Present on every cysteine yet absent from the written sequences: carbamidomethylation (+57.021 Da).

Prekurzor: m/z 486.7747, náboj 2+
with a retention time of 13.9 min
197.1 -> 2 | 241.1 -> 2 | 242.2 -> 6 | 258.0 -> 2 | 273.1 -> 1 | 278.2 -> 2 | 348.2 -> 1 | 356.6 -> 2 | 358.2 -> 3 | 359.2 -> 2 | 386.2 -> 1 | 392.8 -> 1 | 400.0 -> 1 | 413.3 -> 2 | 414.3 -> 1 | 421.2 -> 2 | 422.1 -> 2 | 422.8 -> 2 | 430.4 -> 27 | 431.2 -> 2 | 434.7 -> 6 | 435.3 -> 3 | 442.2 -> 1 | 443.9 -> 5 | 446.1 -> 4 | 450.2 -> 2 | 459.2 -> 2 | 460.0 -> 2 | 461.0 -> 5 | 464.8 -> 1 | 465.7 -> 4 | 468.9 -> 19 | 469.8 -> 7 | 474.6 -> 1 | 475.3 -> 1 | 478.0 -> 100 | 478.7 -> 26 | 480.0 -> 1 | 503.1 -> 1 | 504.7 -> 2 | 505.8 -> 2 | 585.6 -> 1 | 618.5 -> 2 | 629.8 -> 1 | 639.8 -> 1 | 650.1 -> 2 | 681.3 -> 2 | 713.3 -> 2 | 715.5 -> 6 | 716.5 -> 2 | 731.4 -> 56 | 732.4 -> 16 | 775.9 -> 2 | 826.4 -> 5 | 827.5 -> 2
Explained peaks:
precursor-H2O(2+) 478.0
y7 731.4
y8(2+) 430.4
precursor-NH3(2+) 478.7
y7 M+1 732.4
b2 242.2
b8 826.4
a4 358.2
b8 M+1 827.5
Match: IKGSHTAMK [95%]
Modifications: none
Monoisotopic mass: 971.5222 Da
Explained intensity: 67%
Cleavages seen: 3 of 8
Neutral mass: 971.535 Da

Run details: Recorded for this sample: organism: Azotobacter chroococcum; strain: NCIMB 8003; material: cells. Enzyme: trypsin. Measured on Orbitrap Fusion (CID). The fragment scans are low resolution (about ±0.5 m/z).